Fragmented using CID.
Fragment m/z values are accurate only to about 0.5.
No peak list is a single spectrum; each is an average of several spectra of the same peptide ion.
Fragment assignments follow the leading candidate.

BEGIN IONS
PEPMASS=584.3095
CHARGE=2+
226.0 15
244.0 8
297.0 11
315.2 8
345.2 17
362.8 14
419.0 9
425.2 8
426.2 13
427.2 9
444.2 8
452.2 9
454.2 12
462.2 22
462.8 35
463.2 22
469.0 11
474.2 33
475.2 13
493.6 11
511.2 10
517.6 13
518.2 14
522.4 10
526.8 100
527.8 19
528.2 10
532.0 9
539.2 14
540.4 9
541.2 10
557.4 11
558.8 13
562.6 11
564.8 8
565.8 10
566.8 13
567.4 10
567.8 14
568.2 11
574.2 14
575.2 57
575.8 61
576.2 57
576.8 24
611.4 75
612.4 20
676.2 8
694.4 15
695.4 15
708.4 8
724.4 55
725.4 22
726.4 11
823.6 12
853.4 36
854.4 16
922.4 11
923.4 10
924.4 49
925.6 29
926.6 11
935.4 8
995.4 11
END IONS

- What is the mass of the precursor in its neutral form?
  A neutral mass of 1166.604 Da follows from (m/z − 1.00728) × 2.

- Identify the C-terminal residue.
  It is arginine (R).

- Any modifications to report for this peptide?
  None.

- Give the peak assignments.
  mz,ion
345.2,y3 +VAR
474.2,y4 +E
611.4,y5 +H
724.4,y6 +L
362.8,y6^2
853.4,y7 +E
924.4,y8 +A
462.8,y8^2
526.8,y9^2 +K
244.0,b2 +DK
315.2,b3 +A
444.2,b4 +E
557.4,b5 +L
694.4,b6 +H
922.4,b8 +EV
226.0,b2-H2O
426.2,b4-H2O
539.2,b5-H2O
575.2,p-H2O^2
576.2,p-NH3^2
475.2,y4 iso1
612.4,y5 iso1
725.4,y6 iso1
854.4,y7 iso1
925.6,y8 iso1

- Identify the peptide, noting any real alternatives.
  {"DKAELHEVAR": 0.99}

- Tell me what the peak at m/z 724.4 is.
  The m/z 724.4 peak is y6, meaning the last 6 residues (LHEVAR), charge 1+.